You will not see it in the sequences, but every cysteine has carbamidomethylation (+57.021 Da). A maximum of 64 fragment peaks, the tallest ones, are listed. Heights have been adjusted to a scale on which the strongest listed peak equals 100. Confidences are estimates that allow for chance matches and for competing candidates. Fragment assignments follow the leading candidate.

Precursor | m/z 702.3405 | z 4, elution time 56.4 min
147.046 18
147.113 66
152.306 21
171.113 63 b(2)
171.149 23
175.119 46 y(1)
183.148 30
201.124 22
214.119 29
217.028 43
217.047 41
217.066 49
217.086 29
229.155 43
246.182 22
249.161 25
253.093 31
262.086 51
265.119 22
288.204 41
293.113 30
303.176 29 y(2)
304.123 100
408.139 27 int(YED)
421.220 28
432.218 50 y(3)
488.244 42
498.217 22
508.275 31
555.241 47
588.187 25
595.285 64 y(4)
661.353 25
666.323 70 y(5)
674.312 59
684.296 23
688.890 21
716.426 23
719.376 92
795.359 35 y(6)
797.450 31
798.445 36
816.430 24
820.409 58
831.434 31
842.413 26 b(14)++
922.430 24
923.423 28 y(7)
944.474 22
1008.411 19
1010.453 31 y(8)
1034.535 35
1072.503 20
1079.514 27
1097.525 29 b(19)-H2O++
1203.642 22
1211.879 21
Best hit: LGEYEDISKVEKYEISQEAYEQR
P(correct): 90%
Formula: C123H188N30O45; Mass error: -0.6 ppm; Backbone bonds with an ion: 10 of 22; From protein: Tubulin-folding cofactor B (TBCB, Q5E951); Position in protein: 95-117

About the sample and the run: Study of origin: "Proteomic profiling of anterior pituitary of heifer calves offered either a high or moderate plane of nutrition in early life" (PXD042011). Sample organism: Bos taurus. Experimental condition: material: anterior pituitary; time: 21 weeks of age. The proteins underwent trypsin digestion. Fragmentation by HCD; spectra measured on Q Exactive HF.